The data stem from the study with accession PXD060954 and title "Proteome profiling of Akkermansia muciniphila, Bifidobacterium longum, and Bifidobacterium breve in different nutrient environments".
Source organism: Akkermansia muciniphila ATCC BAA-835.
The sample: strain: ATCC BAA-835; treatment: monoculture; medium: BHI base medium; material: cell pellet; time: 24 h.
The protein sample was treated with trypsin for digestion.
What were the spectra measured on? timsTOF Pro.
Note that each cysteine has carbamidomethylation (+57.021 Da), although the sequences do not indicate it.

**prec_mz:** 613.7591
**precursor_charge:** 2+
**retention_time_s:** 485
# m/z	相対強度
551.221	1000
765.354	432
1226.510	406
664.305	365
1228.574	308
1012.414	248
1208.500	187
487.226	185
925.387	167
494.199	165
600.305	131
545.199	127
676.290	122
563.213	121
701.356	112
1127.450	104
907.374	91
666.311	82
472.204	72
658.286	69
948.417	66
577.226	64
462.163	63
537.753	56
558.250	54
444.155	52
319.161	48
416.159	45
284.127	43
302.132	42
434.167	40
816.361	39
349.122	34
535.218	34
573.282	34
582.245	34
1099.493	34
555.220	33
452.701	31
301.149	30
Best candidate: VDSCTIGGM(ox)DR
Match confidence: 99%
Formula: C46H79N15O20S2
Calculated mass: 1225.5067 Da
Explained intensity: 79%
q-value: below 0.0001
Observed mass: 1225.504 Da
Residues whose order the peaks leave open: G8-R11
Peaks accounted for: b3-H2O at 284.127 | b3 at 302.132 | a4 at 434.167 | b4-H2O at 444.155 | b4 at 462.163 | y5-CH4SO at 487.226 | y4 at 494.199 | a5 at 535.218 | b5-H2O at 545.199 | y5 at 551.221 | y10-H2O^2 at 555.220 | b5 at 563.213 | y6-CH4SO at 600.305 | b6-H2O at 658.286 | y6 at 664.305 | b6 at 676.290 | y7-CH4SO at 701.356 | y7 at 765.354 | y8-H2O at 907.374 | y8 at 925.387 | y9-CH4SO at 948.417 | y9 at 1012.414 | y10 at 1127.450 | p at 1226.510